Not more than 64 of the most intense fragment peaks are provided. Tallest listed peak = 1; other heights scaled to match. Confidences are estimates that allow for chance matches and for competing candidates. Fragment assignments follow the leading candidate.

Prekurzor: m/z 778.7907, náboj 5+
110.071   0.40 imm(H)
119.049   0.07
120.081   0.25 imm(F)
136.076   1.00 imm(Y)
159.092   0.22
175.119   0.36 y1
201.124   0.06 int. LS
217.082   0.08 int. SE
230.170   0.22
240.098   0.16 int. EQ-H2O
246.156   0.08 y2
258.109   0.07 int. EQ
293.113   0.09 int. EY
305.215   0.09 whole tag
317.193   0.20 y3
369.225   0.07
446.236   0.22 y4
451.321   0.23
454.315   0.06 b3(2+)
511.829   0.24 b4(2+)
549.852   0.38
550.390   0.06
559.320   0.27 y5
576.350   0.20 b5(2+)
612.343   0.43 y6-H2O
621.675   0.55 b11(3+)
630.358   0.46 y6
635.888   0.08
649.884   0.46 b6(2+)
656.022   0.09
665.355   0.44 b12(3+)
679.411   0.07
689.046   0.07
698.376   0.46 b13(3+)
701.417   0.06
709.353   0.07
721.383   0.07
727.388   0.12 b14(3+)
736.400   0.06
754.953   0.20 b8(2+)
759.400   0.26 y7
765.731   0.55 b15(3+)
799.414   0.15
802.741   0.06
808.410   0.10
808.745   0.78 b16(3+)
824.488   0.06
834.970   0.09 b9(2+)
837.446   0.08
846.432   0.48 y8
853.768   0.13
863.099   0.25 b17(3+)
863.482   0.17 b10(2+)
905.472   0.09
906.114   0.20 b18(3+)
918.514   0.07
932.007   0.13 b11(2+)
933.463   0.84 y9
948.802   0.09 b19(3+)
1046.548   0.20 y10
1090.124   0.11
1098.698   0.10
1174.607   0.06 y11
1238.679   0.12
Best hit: [+304.2071]-AK[+304.2071]VDEFPLC[+57.0215]GHMVSDEYEQLSSEALEAAR, high, 99%
Mods: a TMTpro tag on the N-terminus, a TMTpro tag on K2 and carbamidomethylation on C9 | Chemical formula: C156[13C]14H267N39[15N]4O56S2 | Monoisotopic mass: 3888.9159 Da | Mass error: +0.3 ppm | Explained intensity: 79% | Cleavages seen: 25 of 28 | From protein: Large ribosomal subunit protein uL16 (RPL10, P27635) | Position in protein: 41-69 | Organism: Homo sapiens | Measured neutral mass: 3888.917 Da | Order taken from the database: A1-V3, P7-L8

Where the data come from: The sample originates from Homo sapiens. Protein digestion was performed with trypsin. These are HCD spectra acquired on Orbitrap Exploris 480.